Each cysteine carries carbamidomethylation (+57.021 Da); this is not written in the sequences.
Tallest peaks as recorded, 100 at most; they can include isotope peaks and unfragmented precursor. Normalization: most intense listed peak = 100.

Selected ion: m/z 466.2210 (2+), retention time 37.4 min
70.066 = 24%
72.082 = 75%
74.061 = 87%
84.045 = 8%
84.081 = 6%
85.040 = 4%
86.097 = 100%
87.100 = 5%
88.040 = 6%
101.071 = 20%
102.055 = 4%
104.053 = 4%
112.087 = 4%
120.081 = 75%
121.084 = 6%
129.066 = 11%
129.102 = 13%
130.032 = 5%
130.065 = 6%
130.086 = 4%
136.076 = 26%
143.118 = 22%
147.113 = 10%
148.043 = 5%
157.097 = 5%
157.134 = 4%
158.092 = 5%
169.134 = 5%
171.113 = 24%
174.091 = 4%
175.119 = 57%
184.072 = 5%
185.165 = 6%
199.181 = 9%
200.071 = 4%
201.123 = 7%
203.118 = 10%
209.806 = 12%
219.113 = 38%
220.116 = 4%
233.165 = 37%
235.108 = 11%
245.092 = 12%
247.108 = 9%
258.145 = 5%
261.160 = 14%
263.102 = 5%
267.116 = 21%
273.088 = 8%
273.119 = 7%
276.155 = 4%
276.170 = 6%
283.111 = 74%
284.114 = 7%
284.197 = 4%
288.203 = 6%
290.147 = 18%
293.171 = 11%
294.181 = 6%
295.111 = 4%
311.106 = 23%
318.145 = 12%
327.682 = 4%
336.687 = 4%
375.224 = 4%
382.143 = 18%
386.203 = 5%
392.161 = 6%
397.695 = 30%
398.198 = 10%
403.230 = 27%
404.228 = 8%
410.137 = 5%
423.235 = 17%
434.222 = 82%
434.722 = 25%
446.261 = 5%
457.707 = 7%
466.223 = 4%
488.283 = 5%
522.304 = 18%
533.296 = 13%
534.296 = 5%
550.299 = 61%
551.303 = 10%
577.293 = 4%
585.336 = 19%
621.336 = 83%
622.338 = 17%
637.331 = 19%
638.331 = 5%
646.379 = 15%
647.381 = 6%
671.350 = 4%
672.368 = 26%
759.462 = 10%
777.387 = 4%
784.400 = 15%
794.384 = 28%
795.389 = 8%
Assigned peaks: y1 at 175.119 | y2 at 290.147 | y3 at 403.230 | y4 at 550.299 | y5 at 621.336 | y6 at 784.400 | b2 at 311.106 | b3 at 382.143 | y1-NH3 at 158.092 | y2-NH3 at 273.119 | y3-NH3 at 386.203 | b2-CH4SO at 247.108 | b3-CH4SO at 318.145 | a2 at 283.111 | p-CH4SO++ at 434.222 | p-NH3++ at 457.707 | p++ at 466.223 | imm. L/I at 86.097 | imm. D at 88.040 | imm. M at 104.053 | imm. R-NH3 at 112.087 | imm. F at 120.081 | imm. Y at 136.076 | imm. L/I isotope at 87.100 | imm. F isotope at 121.084 | a2 isotope at 284.114 | p-CH4SO++ isotope at 434.722 | y4 isotope at 551.303 | y5 isotope at 622.338
Leading candidate: M(ox)YAFLDR
P(correct): 99%
PTMs: oxidation on M1; Chemical formula: C42H62N10O12S; Theoretical neutral mass: 930.4269 Da; Intensity explained: 47%; Bonds covered: 6 of 6; Protein match: Large ribosomal subunit protein uL5 (rplE, P73308); Protein's organism: Synechocystis sp.; Observed mass: 930.427 Da

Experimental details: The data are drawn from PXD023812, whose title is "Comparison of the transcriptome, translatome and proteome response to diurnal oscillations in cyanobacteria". In terms of species, the sample is from Synechocystis sp. PCC 6803 substr. GT-I. The sample: strain: PCC 6803 substrain GT-I; material: cells; medium: BG-11; setting: turbidostat photobioreactor, artificial day-night light regime, 7% CO2. Protease: trypsin. Instrument used: Q Exactive HF. Fragmentation used: HCD.